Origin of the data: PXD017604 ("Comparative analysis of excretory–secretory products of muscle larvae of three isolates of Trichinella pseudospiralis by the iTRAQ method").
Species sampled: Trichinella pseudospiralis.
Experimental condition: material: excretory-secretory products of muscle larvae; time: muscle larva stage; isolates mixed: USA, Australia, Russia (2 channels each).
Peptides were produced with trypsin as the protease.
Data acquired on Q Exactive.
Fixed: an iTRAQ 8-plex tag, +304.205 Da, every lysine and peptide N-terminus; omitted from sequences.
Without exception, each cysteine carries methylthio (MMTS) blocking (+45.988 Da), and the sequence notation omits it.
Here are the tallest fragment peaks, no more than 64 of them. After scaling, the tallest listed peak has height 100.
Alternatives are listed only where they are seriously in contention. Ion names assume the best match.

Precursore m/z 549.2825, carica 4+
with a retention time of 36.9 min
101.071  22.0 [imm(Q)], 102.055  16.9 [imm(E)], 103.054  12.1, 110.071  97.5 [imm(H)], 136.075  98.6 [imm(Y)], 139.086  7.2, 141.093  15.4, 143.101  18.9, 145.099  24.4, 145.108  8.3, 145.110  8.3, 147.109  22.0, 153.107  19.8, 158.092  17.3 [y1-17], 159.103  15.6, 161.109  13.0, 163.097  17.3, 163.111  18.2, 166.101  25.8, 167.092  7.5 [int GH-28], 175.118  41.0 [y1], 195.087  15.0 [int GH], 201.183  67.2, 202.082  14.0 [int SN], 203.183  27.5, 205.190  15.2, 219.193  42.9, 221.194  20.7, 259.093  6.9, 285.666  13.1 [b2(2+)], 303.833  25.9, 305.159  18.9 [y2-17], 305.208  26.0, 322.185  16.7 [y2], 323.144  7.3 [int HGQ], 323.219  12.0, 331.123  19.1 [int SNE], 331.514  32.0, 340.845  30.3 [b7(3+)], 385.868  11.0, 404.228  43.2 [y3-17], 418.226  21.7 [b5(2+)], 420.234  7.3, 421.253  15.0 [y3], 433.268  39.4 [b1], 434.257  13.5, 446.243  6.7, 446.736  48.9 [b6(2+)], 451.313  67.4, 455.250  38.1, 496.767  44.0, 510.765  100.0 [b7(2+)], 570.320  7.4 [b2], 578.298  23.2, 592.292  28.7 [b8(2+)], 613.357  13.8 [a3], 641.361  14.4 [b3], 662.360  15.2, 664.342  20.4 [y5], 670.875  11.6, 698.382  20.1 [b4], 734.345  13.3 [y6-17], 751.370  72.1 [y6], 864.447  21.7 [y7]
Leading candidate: QHAGHGQYFISNEVFR
Estimated probability: 0.99
Other candidates: none close
Modified residues: only the fixed ones | Chemical formula: C92[13C]7H144N29[15N]O27 | Theoretical neutral mass: 2193.1022 Da | Mass error: -0.6 ppm | Backbone bonds with an ion: 14 of 15 | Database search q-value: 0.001